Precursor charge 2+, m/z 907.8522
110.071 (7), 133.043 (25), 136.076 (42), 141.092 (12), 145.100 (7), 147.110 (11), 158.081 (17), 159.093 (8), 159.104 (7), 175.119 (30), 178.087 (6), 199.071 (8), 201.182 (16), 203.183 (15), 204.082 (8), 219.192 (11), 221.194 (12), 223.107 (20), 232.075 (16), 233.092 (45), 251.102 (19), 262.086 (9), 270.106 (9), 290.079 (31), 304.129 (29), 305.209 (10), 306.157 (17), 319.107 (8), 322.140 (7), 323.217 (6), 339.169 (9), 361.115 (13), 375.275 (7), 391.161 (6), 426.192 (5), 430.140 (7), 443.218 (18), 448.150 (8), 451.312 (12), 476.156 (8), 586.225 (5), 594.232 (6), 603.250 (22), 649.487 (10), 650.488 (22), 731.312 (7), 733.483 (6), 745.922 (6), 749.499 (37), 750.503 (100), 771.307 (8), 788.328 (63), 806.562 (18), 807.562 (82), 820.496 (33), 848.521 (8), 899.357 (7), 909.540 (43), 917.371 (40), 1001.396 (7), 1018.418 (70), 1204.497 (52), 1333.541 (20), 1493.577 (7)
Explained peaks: y(1) +R (175.119), y(2) +M (306.157), y(3) +H (443.218), y(4) +C[Carbamidomethyl] (603.250), y(5) +Q (731.312), y(6) +G (788.328), y(7) +E (917.371), y(8) +T (1018.418), y(9) +W (1204.497), y(10) +E (1333.541), y(11) +C[Carbamidomethyl] (1493.577), b(2) +YS (251.102), b(3) +A (322.140), y(3)-NH3 (426.192), y(4)-NH3 (586.225), y(6)-NH3 (771.307), y(8)-NH3 (1001.396), b(2)-H2O (233.092), b(3)-H2O (304.129), a(2) (223.107), internal AC[Carbamidomethyl] (232.075), internal C[Carbamidomethyl]E-CO (262.086), internal C[Carbamidomethyl]E (290.079), internal SAC[Carbamidomethyl] (319.107), internal AC[Carbamidomethyl]E (361.115), internal SAC[Carbamidomethyl]E (448.150), internal C[Carbamidomethyl]EW (476.156), H immonium (110.071), C(cam) immonium (133.043), Y immonium (136.076), W immonium (159.093)
Candidates, best first:
1) YSAC[Carbamidomethyl]EWTEGQC[Carbamidomethyl]HMR (0.99)
Mods: carbamidomethylation on C4 and carbamidomethylation on C11
Chemical formula: C74H107N23O25S3
Intensity explained: 54%
Bonds covered: 12 of 13
From protein: Alpha glucosidase (C7M84_014136, A0A423SUA5)
Location: 13-26
Taxon: Penaeus vannamei
Precursor neutral mass: 1813.690 Da
Stretches of unproven order: Y1-S2

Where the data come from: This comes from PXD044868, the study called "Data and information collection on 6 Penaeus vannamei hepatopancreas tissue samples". Biological source: Penaeus vannamei. Sample details: material: hepatopancreas; treatment: white spot syndrome virus infection; time: 12 h post infection. The protease used was trypsin. Measured on Q Exactive HF.